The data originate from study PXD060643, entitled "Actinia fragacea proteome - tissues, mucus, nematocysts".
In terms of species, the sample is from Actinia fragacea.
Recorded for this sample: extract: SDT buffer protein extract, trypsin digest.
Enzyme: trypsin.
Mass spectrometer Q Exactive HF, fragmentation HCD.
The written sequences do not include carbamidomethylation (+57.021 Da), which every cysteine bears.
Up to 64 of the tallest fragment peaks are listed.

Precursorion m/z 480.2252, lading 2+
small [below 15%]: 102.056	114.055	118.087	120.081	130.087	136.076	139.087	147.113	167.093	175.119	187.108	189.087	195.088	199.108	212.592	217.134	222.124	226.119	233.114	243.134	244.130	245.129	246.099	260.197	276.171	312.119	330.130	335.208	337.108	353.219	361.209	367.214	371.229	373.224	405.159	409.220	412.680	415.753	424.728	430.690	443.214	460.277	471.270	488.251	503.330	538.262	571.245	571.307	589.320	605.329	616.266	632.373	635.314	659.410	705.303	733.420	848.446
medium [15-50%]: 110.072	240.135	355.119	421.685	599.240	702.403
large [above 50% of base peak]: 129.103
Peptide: HGCPFKDV [0.95]
Molecular formula: C42H62N12O12S; Mass error: +2.9 ppm; Matched intensity: 32%; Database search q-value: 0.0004; Observed mass: 958.436 Da; Peptide ends: one end was not made by the enzyme; Order taken from the database: H1-G2, P4-F5
Ion assignments: 110.072 imm(H); 118.087 y1; 120.081 imm(F); 167.093 a2; 195.088 b2; 233.114 y2; 337.108 b3-H2O; 355.119 b3; 361.209 y3; 373.224 internal PFK; 405.159 internal CPF; 412.680 b7-H2O++; 421.685 b7++; 488.251 internal PFKD; 571.245 a5; 599.240 b5; 605.329 y5